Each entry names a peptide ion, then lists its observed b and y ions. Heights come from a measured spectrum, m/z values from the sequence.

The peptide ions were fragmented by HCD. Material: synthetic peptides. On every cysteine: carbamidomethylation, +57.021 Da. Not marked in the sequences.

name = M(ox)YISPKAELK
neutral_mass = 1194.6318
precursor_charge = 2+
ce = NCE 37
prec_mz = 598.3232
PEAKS
m/z=147.11 | y=524 | ion=y1
m/z=260.20 | y=518 | ion=y2
m/z=311.11 | y=668 | ion=b2
m/z=343.22 | y=76 | ion=y6^2
m/z=386.73 | y=97 | ion=y7^2
m/z=389.24 | y=125 | ion=y3
m/z=424.19 | y=511 | ion=b3
m/z=443.27 | y=35 | ion=y8^2
m/z=460.28 | y=382 | ion=y4
m/z=511.22 | y=51 | ion=b4
m/z=524.81 | y=26 | ion=y9^2
m/z=588.37 | y=144 | ion=y5
m/z=685.42 | y=885 | ion=y6
m/z=772.46 | y=999 | ion=y7
m/z=807.41 | y=33 | ion=b7
m/z=885.54 | y=516 | ion=y8
m/z=936.45 | y=75 | ion=b8
m/z=1048.60 | y=114 | ion=y9

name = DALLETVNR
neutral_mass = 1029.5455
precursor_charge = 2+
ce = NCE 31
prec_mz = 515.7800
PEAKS
m/z=175.12 | y=45 | ion=y1
m/z=187.07 | y=355 | ion=b2
m/z=289.16 | y=50 | ion=y2
m/z=300.16 | y=429 | ion=b3
m/z=309.66 | y=2 | ion=y5^2
m/z=366.21 | y=13 | ion=y6^2
m/z=388.23 | y=75 | ion=y3
m/z=413.24 | y=38 | ion=b4
m/z=422.75 | y=9 | ion=y7^2
m/z=489.28 | y=388 | ion=y4
m/z=542.28 | y=8 | ion=b5
m/z=618.32 | y=999 | ion=y5
m/z=643.33 | y=2 | ion=b6
m/z=731.40 | y=869 | ion=y6
m/z=844.49 | y=138 | ion=y7

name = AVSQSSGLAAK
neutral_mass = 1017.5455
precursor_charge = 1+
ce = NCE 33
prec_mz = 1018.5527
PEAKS
m/z=147.11 | y=135 | ion=y1
m/z=171.11 | y=330 | ion=b2
m/z=218.15 | y=300 | ion=y2
m/z=258.14 | y=210 | ion=b3
m/z=289.19 | y=628 | ion=y3
m/z=386.20 | y=197 | ion=b4
m/z=402.27 | y=456 | ion=y4
m/z=459.29 | y=908 | ion=y5
m/z=473.24 | y=372 | ion=b5
m/z=546.32 | y=894 | ion=y6
m/z=560.27 | y=314 | ion=b6
m/z=617.29 | y=390 | ion=b7
m/z=633.36 | y=999 | ion=y7
m/z=730.37 | y=562 | ion=b8
m/z=761.42 | y=223 | ion=y8
m/z=801.41 | y=475 | ion=b9
m/z=848.45 | y=951 | ion=y9
m/z=872.45 | y=236 | ion=b10
m/z=947.52 | y=81 | ion=y10

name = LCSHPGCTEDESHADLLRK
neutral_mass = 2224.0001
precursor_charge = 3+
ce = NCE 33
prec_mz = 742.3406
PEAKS
m/z=147.11 | y=44 | ion=y1
m/z=274.12 | y=93 | ion=b2
m/z=303.21 | y=42 | ion=y2
m/z=361.15 | y=24 | ion=b3
m/z=416.30 | y=41 | ion=y3
m/z=426.76 | y=149 | ion=y7^2
m/z=498.21 | y=238 | ion=b4
m/z=529.38 | y=164 | ion=y4
m/z=534.79 | y=99 | ion=y9^2
m/z=579.22 | y=25 | ion=b10^2
m/z=592.31 | y=21 | ion=y10^2
m/z=644.41 | y=173 | ion=y5
m/z=715.45 | y=314 | ion=y6
m/z=755.79 | y=44 | ion=b13^2
m/z=787.37 | y=67 | ion=y13^2
m/z=815.88 | y=115 | ion=y14^2
m/z=848.82 | y=60 | ion=b15^2
m/z=852.51 | y=124 | ion=y7
m/z=864.40 | y=999 | ion=y15^2
m/z=913.37 | y=16 | ion=b8
m/z=932.93 | y=46 | ion=y16^2
m/z=939.54 | y=99 | ion=y8
m/z=976.45 | y=131 | ion=y17^2
m/z=1056.47 | y=19 | ion=y18^2
m/z=1068.58 | y=73 | ion=y9
m/z=1157.44 | y=75 | ion=b10
m/z=1183.61 | y=58 | ion=y10
m/z=1286.48 | y=45 | ion=b11
m/z=1373.51 | y=53 | ion=b12
m/z=1413.70 | y=19 | ion=y12

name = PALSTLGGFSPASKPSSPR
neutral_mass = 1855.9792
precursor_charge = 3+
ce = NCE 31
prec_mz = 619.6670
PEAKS
m/z=169.10 | y=999 | ion=b2
m/z=175.12 | y=113 | ion=y1
m/z=272.17 | y=68 | ion=y2
m/z=282.18 | y=262 | ion=b3
m/z=369.21 | y=131 | ion=b4
m/z=463.76 | y=326 | ion=y9^2
m/z=470.26 | y=71 | ion=b5
m/z=507.27 | y=186 | ion=y10^2
m/z=543.29 | y=706 | ion=y5
m/z=580.81 | y=45 | ion=y11^2
m/z=583.34 | y=48 | ion=b6
m/z=609.32 | y=172 | ion=y12^2
m/z=637.83 | y=762 | ion=y13^2
m/z=671.38 | y=120 | ion=y6
m/z=694.37 | y=379 | ion=y14^2
m/z=744.89 | y=269 | ion=y15^2
m/z=758.42 | y=232 | ion=y7
m/z=788.41 | y=533 | ion=y16^2
m/z=829.45 | y=72 | ion=y8
m/z=844.95 | y=514 | ion=y17^2
m/z=880.47 | y=320 | ion=y18^2
m/z=926.51 | y=402 | ion=y9
m/z=1013.54 | y=138 | ion=y10
m/z=1274.65 | y=125 | ion=y13

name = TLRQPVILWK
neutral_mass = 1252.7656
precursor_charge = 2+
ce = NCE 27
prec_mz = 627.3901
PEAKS
m/z=147.11 | y=396 | ion=y1
m/z=333.19 | y=463 | ion=y2
m/z=404.76 | y=190 | ion=b7^2
m/z=446.28 | y=204 | ion=y3
m/z=461.30 | y=80 | ion=b8^2
m/z=695.42 | y=84 | ion=b6
m/z=808.50 | y=387 | ion=b7
m/z=921.59 | y=999 | ion=b8
m/z=1107.67 | y=309 | ion=b9

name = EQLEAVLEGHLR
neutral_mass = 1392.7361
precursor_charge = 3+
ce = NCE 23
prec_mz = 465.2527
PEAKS
m/z=175.12 | y=34 | ion=y1
m/z=213.13 | y=7 | ion=y3^2
m/z=241.65 | y=43 | ion=y4^2
m/z=258.11 | y=107 | ion=b2
m/z=288.20 | y=30 | ion=y2
m/z=306.17 | y=60 | ion=y5^2
m/z=362.71 | y=335 | ion=y6^2
m/z=371.19 | y=14 | ion=b3
m/z=412.24 | y=341 | ion=y7^2
m/z=425.26 | y=32 | ion=y3
m/z=447.76 | y=833 | ion=y8^2
m/z=482.28 | y=213 | ion=y4
m/z=500.24 | y=6 | ion=b4
m/z=512.28 | y=846 | ion=y9^2
m/z=568.82 | y=999 | ion=y10^2
m/z=571.27 | y=20 | ion=b5
m/z=611.33 | y=278 | ion=y5
m/z=632.85 | y=17 | ion=y11^2
m/z=670.34 | y=28 | ion=b6
m/z=724.41 | y=280 | ion=y6
m/z=783.42 | y=9 | ion=b7
m/z=823.48 | y=55 | ion=y7
m/z=894.52 | y=68 | ion=y8
m/z=1023.56 | y=6 | ion=y9

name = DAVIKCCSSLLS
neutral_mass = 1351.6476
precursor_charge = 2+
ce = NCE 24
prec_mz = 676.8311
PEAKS
m/z=187.07 | y=215 | ion=b2
m/z=219.13 | y=535 | ion=y2
m/z=286.14 | y=599 | ion=b3
m/z=332.22 | y=35 | ion=y3
m/z=399.22 | y=448 | ion=b4
m/z=419.25 | y=20 | ion=y4
m/z=424.19 | y=22 | ion=b7^2
m/z=467.71 | y=69 | ion=b8^2
m/z=506.28 | y=18 | ion=y5
m/z=511.23 | y=209 | ion=b9^2
m/z=527.32 | y=21 | ion=b5
m/z=534.26 | y=15 | ion=y9^2
m/z=567.77 | y=324 | ion=b10^2
m/z=583.80 | y=48 | ion=y10^2
m/z=624.31 | y=111 | ion=b11^2
m/z=666.31 | y=9 | ion=y6
m/z=687.35 | y=30 | ion=b6
m/z=826.34 | y=32 | ion=y7
m/z=847.38 | y=72 | ion=b7
m/z=934.41 | y=79 | ion=b8
m/z=954.44 | y=280 | ion=y8
m/z=1021.44 | y=437 | ion=b9
m/z=1067.52 | y=270 | ion=y9
m/z=1134.53 | y=999 | ion=b10
m/z=1166.59 | y=26 | ion=y10
m/z=1247.61 | y=14 | ion=b11

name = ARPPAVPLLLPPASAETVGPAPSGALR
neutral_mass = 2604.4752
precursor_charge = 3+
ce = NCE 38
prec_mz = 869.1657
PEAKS
m/z=175.12 | y=210 | ion=y1
m/z=228.15 | y=56 | ion=b2
m/z=288.20 | y=31 | ion=y2
m/z=296.68 | y=12 | ion=b6^2
m/z=300.68 | y=88 | ion=y6^2
m/z=345.21 | y=176 | ion=b7^2
m/z=359.24 | y=13 | ion=y3
m/z=384.72 | y=24 | ion=y8^2
m/z=401.75 | y=100 | ion=b8^2
m/z=413.23 | y=15 | ion=y9^2
m/z=416.26 | y=54 | ion=y4
m/z=458.29 | y=137 | ion=b9^2
m/z=493.29 | y=47 | ion=b5
m/z=503.29 | y=46 | ion=y5
m/z=514.83 | y=56 | ion=b10^2
m/z=563.36 | y=24 | ion=b11^2
m/z=592.36 | y=261 | ion=b6
m/z=600.35 | y=359 | ion=y6
m/z=671.38 | y=56 | ion=y7
m/z=690.92 | y=4 | ion=b14^2
m/z=740.89 | y=19 | ion=y16^2
m/z=768.44 | y=701 | ion=y8
m/z=789.42 | y=252 | ion=y17^2
m/z=802.49 | y=265 | ion=b8
m/z=825.46 | y=999 | ion=y9
m/z=841.49 | y=5 | ion=b17^2
m/z=915.58 | y=341 | ion=b9
m/z=924.53 | y=212 | ion=y10
m/z=1007.57 | y=10 | ion=y21^2
m/z=1025.57 | y=168 | ion=y11
m/z=1028.66 | y=667 | ion=b10
m/z=1125.71 | y=6 | ion=b11
m/z=1154.62 | y=91 | ion=y12
m/z=1225.65 | y=57 | ion=y13
m/z=1293.80 | y=21 | ion=b13
m/z=1312.69 | y=71 | ion=y14
m/z=1380.84 | y=11 | ion=b14
m/z=1383.72 | y=49 | ion=y15
m/z=1451.87 | y=8 | ion=b15
m/z=1480.78 | y=118 | ion=y16
m/z=1577.83 | y=111 | ion=y17
m/z=1580.92 | y=14 | ion=b16
m/z=1838.05 | y=4 | ion=b19

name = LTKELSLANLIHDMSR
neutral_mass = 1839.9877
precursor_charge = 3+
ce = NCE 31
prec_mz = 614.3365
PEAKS
m/z=175.12 | y=92 | ion=y1
m/z=215.14 | y=202 | ion=b2
m/z=262.15 | y=18 | ion=y2
m/z=323.14 | y=311 | ion=y5^2
m/z=343.23 | y=56 | ion=b3
m/z=379.68 | y=104 | ion=y6^2
m/z=393.19 | y=151 | ion=y3
m/z=436.23 | y=60 | ion=y7^2
m/z=472.28 | y=223 | ion=b4
m/z=485.78 | y=53 | ion=b9^2
m/z=493.25 | y=115 | ion=y8^2
m/z=508.22 | y=280 | ion=y4
m/z=528.77 | y=133 | ion=y9^2
m/z=542.32 | y=50 | ion=b10^2
m/z=585.31 | y=90 | ion=y10^2
m/z=628.82 | y=501 | ion=y11^2
m/z=645.28 | y=999 | ion=y5
m/z=672.39 | y=48 | ion=b6
m/z=685.37 | y=531 | ion=y12^2
m/z=724.91 | y=17 | ion=b13^2
m/z=749.89 | y=633 | ion=y13^2
m/z=758.36 | y=475 | ion=y6
m/z=785.48 | y=40 | ion=b7
m/z=813.94 | y=496 | ion=y14^2
m/z=856.51 | y=64 | ion=b8
m/z=864.46 | y=127 | ion=y15^2
m/z=871.45 | y=155 | ion=y7
m/z=970.56 | y=159 | ion=b9
m/z=985.49 | y=176 | ion=y8
m/z=1056.53 | y=149 | ion=y9
m/z=1083.64 | y=77 | ion=b10
m/z=1169.61 | y=19 | ion=y10
m/z=1196.72 | y=30 | ion=b11
m/z=1256.64 | y=61 | ion=y11

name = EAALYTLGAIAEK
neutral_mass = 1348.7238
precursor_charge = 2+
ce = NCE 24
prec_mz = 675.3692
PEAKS
m/z=147.11 | y=60 | ion=y1
m/z=201.09 | y=253 | ion=b2
m/z=272.12 | y=749 | ion=b3
m/z=276.16 | y=63 | ion=y2
m/z=347.19 | y=202 | ion=y3
m/z=351.21 | y=2 | ion=y7^2
m/z=385.21 | y=292 | ion=b4
m/z=401.74 | y=4 | ion=y8^2
m/z=460.28 | y=92 | ion=y4
m/z=483.27 | y=64 | ion=y9^2
m/z=531.31 | y=98 | ion=y5
m/z=539.81 | y=28 | ion=y10^2
m/z=548.27 | y=107 | ion=b5
m/z=575.33 | y=25 | ion=y11^2
m/z=588.34 | y=596 | ion=y6
m/z=610.85 | y=7 | ion=y12^2
m/z=649.32 | y=49 | ion=b6
m/z=701.42 | y=323 | ion=y7
m/z=762.40 | y=22 | ion=b7
m/z=802.47 | y=891 | ion=y8
m/z=819.42 | y=19 | ion=b8
m/z=890.46 | y=20 | ion=b9
m/z=965.53 | y=999 | ion=y9
m/z=1003.55 | y=11 | ion=b10
m/z=1074.58 | y=5 | ion=b11
m/z=1078.61 | y=222 | ion=y10
m/z=1149.65 | y=149 | ion=y11
m/z=1203.63 | y=3 | ion=b12
m/z=1220.69 | y=6 | ion=y12

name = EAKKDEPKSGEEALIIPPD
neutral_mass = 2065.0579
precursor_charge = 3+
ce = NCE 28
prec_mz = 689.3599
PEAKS
m/z=134.04 | y=4 | ion=y1
m/z=231.10 | y=217 | ion=y2
m/z=328.15 | y=999 | ion=y3
m/z=441.23 | y=22 | ion=y4
m/z=457.28 | y=6 | ion=b4
m/z=572.30 | y=9 | ion=b5
m/z=600.30 | y=4 | ion=b11^2
m/z=664.82 | y=4 | ion=b12^2
m/z=700.34 | y=34 | ion=b13^2
m/z=701.35 | y=31 | ion=b6
m/z=747.89 | y=62 | ion=y14^2
m/z=756.88 | y=190 | ion=b14^2
m/z=813.42 | y=314 | ion=b15^2
m/z=869.96 | y=285 | ion=b16^2
m/z=918.49 | y=22 | ion=b17^2
m/z=926.49 | y=9 | ion=b8
m/z=1013.53 | y=2 | ion=b9
m/z=1328.63 | y=3 | ion=b12
m/z=1399.67 | y=2 | ion=b13
m/z=1512.75 | y=4 | ion=b14
m/z=1625.84 | y=3 | ion=b15

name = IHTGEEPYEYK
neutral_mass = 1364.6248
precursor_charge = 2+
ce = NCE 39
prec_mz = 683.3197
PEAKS
m/z=147.11 | y=284 | ion=y1
m/z=251.15 | y=999 | ion=b2
m/z=310.18 | y=423 | ion=y2
m/z=352.20 | y=101 | ion=b3
m/z=382.68 | y=13 | ion=b7^2
m/z=439.22 | y=97 | ion=y3
m/z=538.26 | y=35 | ion=b5
m/z=602.28 | y=51 | ion=y4
m/z=626.78 | y=30 | ion=y10^2
m/z=667.30 | y=97 | ion=b6
m/z=699.33 | y=410 | ion=y5
m/z=764.36 | y=22 | ion=b7
m/z=828.38 | y=31 | ion=y6
m/z=927.42 | y=26 | ion=b8
m/z=1014.44 | y=103 | ion=y8
m/z=1056.46 | y=21 | ion=b9
m/z=1115.49 | y=143 | ion=y9
m/z=1252.55 | y=9 | ion=y10